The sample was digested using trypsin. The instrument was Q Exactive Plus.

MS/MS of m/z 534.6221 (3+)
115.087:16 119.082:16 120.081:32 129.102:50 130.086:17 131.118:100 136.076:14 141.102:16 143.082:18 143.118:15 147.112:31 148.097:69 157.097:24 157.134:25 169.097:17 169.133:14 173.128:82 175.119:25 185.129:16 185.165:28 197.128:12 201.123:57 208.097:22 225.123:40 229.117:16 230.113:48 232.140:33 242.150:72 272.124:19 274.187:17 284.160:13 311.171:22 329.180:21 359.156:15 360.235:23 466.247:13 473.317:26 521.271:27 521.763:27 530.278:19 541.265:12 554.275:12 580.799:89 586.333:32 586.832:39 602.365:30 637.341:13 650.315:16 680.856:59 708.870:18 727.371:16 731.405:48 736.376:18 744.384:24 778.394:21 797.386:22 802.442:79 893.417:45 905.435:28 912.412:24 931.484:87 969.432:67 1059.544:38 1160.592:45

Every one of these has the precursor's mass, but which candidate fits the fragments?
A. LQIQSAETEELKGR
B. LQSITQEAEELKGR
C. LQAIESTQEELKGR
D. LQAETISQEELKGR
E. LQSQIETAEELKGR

B

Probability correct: 99%
Annotation: 175.12 y1 | 232.14 y2 | 360.24 y3 | 473.32 y4 | 602.37 y5 | 731.41 y6 | 802.44 y7 | 931.48 y8 | 466.25 y8^2+ | 1059.54 y9 | 530.28 y9^2+ | 1160.59 y10 | 580.80 y10^2+ | 637.34 y11^2+ | 680.86 y12^2+ | 242.15 b2 | 329.18 b3 | 521.27 y9-H2O^2+ | 521.76 y9-NH3^2+ | 736.38 y13-NH3^2+ | 225.12 b2-NH3 | 311.17 b3-H2O | 173.13 int. SI-CO | 201.12 int. SI | 230.11 int. TQ | 359.16 int. TQE